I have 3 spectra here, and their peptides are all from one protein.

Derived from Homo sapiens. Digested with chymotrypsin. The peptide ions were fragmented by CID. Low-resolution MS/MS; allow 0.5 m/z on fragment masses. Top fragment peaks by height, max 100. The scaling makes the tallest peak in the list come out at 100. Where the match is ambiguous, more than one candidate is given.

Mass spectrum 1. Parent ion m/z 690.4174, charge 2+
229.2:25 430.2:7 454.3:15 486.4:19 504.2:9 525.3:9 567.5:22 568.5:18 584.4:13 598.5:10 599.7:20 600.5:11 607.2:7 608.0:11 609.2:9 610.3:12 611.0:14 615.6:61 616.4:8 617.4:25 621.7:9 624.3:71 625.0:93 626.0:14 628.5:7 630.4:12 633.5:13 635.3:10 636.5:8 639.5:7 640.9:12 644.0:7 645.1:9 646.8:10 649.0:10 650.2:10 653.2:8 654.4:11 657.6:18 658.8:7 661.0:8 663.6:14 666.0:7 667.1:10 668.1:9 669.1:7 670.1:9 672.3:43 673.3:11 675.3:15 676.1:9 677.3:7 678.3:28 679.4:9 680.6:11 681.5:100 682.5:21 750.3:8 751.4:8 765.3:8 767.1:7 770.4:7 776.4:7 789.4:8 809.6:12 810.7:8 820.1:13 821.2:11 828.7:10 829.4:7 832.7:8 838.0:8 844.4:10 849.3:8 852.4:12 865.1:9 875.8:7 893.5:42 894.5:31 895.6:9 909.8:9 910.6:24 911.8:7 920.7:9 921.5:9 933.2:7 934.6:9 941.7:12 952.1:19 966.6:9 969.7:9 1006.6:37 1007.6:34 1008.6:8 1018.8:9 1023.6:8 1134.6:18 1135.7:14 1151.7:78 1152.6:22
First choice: IVVGIKLDQGGAPL [0.99]
Matched peaks:
229.2: y2
454.3: a5
525.3: y6-17
610.3: b6
625.0: b13(2+) or y13-18(2+)
639.5: y7-18
681.5: parent-18(2+)
770.4: y8
966.6: b9
1006.6: b10-17
1023.6: b10
1134.6: b12-17
1135.7: b12-17 M+1
1151.7: b12
1152.6: b12 M+1

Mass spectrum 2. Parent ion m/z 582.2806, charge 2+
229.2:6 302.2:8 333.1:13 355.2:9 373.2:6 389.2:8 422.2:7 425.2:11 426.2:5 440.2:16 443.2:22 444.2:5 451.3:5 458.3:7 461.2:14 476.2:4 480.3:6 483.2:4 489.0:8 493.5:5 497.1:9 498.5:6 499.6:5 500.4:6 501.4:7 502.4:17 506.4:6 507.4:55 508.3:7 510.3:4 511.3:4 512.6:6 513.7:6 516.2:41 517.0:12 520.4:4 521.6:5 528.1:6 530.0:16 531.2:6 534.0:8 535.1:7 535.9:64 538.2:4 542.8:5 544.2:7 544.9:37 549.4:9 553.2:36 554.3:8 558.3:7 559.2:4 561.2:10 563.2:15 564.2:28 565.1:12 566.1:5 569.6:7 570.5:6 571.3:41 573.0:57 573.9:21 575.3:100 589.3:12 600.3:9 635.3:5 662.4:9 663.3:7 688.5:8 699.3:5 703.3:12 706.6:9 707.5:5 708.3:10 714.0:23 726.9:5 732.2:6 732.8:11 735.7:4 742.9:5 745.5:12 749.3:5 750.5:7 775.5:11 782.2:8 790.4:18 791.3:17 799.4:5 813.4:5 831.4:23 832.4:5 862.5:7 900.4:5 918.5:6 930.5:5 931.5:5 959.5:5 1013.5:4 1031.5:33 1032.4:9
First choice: SVDSSINQSIGG [0.99]
Matched peaks:
302.2: b3
333.1: y4
389.2: b4
443.2: y5-18
458.3: b5-18
461.2: y5
476.2: b5
558.3: y6-17
571.3: b6-18
573.0: parent-18(2+)
575.3: y6
589.3: b6
703.3: b7
775.5: y8
813.4: b8-18
831.4: b8
832.4: b8 M+1
862.5: y9
900.4: b9-18
918.5: b9
959.5: y10-18
1013.5: b10-18
1031.5: b10
1032.4: b10 M+1

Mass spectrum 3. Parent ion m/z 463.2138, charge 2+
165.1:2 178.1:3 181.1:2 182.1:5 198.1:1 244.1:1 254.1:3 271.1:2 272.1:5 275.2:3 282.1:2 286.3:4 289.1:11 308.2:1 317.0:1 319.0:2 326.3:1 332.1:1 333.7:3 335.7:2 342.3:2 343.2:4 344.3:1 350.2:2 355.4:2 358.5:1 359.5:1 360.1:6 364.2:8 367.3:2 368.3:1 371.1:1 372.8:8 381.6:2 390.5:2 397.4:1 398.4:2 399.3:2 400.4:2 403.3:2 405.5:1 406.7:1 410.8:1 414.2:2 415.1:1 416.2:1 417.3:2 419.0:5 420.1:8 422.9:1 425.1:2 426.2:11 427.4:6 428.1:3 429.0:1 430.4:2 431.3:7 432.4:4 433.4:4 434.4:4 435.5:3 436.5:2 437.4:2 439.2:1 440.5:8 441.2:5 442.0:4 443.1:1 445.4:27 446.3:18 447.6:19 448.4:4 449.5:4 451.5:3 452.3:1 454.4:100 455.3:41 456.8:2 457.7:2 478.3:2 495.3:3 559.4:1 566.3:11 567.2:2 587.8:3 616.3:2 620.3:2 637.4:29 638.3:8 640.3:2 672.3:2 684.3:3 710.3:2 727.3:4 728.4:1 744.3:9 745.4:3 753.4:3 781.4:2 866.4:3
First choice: C(+57.02)QAAKGQY [0.99]
Matched peaks:
182.1: y1
272.1: b2-17
289.1: b2
343.2: b3-17
350.2: y3-17
360.1: b3
367.3: y3
431.3: b4
454.4: parent-18(2+)
495.3: y4
566.3: y5
567.2: y5 M+1
620.3: y6-17
637.4: y6
638.3: y6 M+1
727.3: b7-17
728.4: b7-17 M+1
744.3: b7
745.4: b7 M+1

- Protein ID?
  Fructose-bisphosphate aldolase B (ALDOB, P05062).

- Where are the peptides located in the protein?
  SVDSSINQSIGG (65-76), IVVGIKLDQGGAPL (103-116), CQAAKGQY (336-343).

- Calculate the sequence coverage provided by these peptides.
  Residues covered: 34; residues in the protein: 364; coverage: 9%.